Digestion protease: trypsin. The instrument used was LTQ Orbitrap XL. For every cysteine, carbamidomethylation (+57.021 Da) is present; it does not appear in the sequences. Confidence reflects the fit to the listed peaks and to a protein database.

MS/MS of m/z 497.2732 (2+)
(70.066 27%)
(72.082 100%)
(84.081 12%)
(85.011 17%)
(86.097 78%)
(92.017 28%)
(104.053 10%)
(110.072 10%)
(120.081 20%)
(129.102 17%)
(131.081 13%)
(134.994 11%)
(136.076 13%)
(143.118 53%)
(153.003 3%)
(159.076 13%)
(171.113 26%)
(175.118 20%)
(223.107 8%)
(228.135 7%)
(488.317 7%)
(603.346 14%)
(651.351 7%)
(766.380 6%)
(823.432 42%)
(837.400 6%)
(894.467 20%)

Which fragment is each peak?
y_1 at 175.118; y_4 at 488.317; y_5 at 603.346; y_7 at 823.432; y_8 at 894.467; b_2 at 171.113; b_3 at 228.135; a_2 at 143.118; imm V at 72.082; imm L/I at 86.097; imm Y at 136.076

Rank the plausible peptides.
1) VAGYDTVLR [99%]

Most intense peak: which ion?
m/z 72.082 is identified as imm V, representing the immonium ion of valine.

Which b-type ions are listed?
b2 and b3.

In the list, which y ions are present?
y1, y4, y5, y7 and y8.

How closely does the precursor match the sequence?
Expected m/z 497.2718; deviation +2.8 ppm.